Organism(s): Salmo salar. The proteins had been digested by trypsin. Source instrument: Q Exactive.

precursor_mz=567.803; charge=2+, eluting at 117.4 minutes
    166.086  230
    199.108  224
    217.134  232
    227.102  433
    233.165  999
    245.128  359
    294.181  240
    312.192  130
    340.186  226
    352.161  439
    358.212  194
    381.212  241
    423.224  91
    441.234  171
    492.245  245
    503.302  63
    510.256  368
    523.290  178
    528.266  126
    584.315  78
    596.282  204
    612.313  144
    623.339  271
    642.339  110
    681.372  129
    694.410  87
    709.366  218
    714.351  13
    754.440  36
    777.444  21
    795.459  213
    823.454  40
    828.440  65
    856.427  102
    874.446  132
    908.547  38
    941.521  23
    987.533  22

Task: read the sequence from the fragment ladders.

The neutral mass is 1133.591 Da for the 2+ precursor at m/z 567.803.

Start at 19.018 (water plus a proton) and follow the y series from the C-terminus:
y1 166.086: +147.068 = F
y ion 523.290: +357.204 = a stretch of undetermined residues
y ion 874.446: +351.156 = a stretch of undetermined residues
y ion 987.533: +113.087 = L/I
The whole peptide (MH+) lies 147.07 above the last y ion, matching F

The b series goes from the N-terminus, and its starting value is a proton (1.007):
b ion 612.313: +611.306 = a stretch of undetermined residues
b ion 709.366: +97.053 = P
b ion 856.427: +147.061 = F
What remains between the final b ion and the whole peptide (MH+, less water)? 260.16 = possibly F + L/I (order not shown)

From b 856.427, y 166.086 and the neutral mass: 113.09 = L/I

Putting the steps together: FL(351.156 Da)PFLF. This is not a full sequence. L stands for leucine or isoleucine, which have the same mass.

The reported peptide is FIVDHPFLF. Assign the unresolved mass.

351.156 = VDH (calculated 351.154)
Whole peptide: calculated 1133.591 Da, measured 1133.591.

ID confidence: almost certain, 99%
Fragment assignments: 233.17 is a(2); 352.16 is int. VDH; 166.09 is y(1); 709.37 is b(6); 358.21 is int. PFL; 523.29 is y(4); 612.31 is b(5); 874.45 is y(7); 681.37 is a(6); 856.43 is b(7); 584.32 is a(5); 828.44 is a(7); 987.53 is y(8)